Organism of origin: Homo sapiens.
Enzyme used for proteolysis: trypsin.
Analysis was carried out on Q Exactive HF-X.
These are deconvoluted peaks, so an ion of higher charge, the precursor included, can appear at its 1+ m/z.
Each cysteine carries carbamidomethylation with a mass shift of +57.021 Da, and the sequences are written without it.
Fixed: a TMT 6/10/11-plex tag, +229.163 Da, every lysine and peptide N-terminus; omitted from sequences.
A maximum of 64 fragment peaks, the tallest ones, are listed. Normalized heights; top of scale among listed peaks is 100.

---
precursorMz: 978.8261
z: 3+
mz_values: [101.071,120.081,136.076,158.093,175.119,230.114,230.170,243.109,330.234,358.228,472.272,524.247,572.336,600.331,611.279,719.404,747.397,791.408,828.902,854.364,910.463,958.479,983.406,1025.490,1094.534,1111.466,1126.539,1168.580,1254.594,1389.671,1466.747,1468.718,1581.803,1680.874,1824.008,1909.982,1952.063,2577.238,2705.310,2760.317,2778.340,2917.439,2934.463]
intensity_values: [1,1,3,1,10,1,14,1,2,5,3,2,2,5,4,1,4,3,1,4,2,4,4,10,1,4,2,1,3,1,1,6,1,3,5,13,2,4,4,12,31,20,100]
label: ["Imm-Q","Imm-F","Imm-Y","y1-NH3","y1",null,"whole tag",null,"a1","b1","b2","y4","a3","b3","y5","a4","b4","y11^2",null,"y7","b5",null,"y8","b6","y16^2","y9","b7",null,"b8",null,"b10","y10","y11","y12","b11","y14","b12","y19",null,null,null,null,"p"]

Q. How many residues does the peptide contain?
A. The peptide is 20 residues long.

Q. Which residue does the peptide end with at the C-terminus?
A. Arginine (R)

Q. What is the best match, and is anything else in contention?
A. QNQFYDTQVIKQENESGYER
Chance of being right: 0.99

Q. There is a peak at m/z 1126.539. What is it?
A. The peak at m/z 1126.539 is assigned to b7, which represents the first 7 residues (QNQFYDT), charge 1+.

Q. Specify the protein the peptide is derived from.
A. Heterogeneous nuclear ribonucleoprotein U-like protein 1 (HNRNPUL1, Q9BUJ2), residues 107 to 126.

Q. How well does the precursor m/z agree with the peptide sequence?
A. The calculated m/z comes out at 978.8260, for an error of +0.1 ppm.